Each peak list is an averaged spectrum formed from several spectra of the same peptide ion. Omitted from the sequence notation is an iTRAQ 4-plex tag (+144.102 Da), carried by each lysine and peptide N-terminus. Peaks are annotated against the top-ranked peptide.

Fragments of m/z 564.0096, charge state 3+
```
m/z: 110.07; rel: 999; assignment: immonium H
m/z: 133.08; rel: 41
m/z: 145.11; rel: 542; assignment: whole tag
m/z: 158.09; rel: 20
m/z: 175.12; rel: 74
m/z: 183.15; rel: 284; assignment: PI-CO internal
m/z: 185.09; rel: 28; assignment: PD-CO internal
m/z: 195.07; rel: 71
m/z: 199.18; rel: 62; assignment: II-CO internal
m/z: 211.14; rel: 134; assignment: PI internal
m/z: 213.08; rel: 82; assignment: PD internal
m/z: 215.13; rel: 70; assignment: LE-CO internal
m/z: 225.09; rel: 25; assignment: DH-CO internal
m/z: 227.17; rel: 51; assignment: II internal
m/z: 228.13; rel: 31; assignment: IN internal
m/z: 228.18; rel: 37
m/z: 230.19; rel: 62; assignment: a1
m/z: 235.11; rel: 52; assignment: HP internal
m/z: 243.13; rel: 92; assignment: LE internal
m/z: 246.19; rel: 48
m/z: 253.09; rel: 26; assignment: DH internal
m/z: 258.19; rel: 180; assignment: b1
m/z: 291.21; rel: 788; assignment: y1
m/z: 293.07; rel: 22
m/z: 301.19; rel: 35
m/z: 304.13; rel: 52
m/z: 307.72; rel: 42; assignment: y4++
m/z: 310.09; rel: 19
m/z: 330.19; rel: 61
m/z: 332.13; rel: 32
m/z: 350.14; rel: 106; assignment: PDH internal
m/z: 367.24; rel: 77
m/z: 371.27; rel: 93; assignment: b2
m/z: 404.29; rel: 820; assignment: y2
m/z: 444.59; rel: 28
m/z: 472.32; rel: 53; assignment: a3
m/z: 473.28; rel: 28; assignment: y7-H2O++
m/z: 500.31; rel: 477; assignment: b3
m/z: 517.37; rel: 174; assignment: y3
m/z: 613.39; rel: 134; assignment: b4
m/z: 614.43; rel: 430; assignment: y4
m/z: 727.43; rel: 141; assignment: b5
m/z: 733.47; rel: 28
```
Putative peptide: ILEINPDHPIIK
Reliability: confident, 99%
Competing matches: none in contention
Modified residues: only the fixed ones; Chemical formula: C73[13C]6H132N18[15N]2O20; Intensity explained: 90%; Cleavages seen: 9 of 11; From protein: Heat shock protein 90-5, chloroplastic (HSP90-5, Q9SIF2); Position in protein: 674-685

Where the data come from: Species: Arabidopsis thaliana. Fragmentation method: HCD.